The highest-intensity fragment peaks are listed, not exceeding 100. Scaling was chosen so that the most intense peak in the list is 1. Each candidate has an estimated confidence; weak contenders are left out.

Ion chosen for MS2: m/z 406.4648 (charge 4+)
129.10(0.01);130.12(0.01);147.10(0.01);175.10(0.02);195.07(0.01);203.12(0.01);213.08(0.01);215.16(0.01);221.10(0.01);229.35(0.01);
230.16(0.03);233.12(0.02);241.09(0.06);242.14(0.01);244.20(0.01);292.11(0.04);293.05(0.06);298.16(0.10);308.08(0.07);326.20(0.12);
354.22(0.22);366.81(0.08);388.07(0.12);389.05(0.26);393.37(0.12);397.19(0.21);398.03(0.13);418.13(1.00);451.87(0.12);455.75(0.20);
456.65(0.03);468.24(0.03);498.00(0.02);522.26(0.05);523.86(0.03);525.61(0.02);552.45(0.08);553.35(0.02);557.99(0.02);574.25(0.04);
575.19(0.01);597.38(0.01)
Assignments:
* 292.11 = y4²⁺
* 397.19 = y6²⁺ +PI
* 308.08 = y7³⁺ +K
* 418.13 = y10³⁺ +SDQ
* 574.25 = b5
* 241.09 = b2-H2O
* 354.22 = b3-H2O
* 389.05 = y9³⁺ or y6-NH3²⁺
* 575.19 = b5 13C
Putative peptide: EEISDQKPIEH[Carbamidomethyl]IK (confidence 40%); else EEISDQKPIE[Carbamidomethyl]HIK (confidence 25%)
Neutral mass: 1621.830 Da

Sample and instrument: Taxonomy: Saccharomyces cerevisiae. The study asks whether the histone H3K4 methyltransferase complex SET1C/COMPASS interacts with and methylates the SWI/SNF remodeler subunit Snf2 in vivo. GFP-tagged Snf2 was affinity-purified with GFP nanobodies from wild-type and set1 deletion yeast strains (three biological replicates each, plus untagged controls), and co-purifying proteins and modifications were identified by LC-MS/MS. Sample conditions: material: Snf2-GFP affinity purification; extract: GFP nanobody pull-down, in-gel trypsin digest. Peptides were generated by digestion with trypsin. Instrument: Orbitrap Fusion. MS2 resolution: low (0.5 m/z tolerance).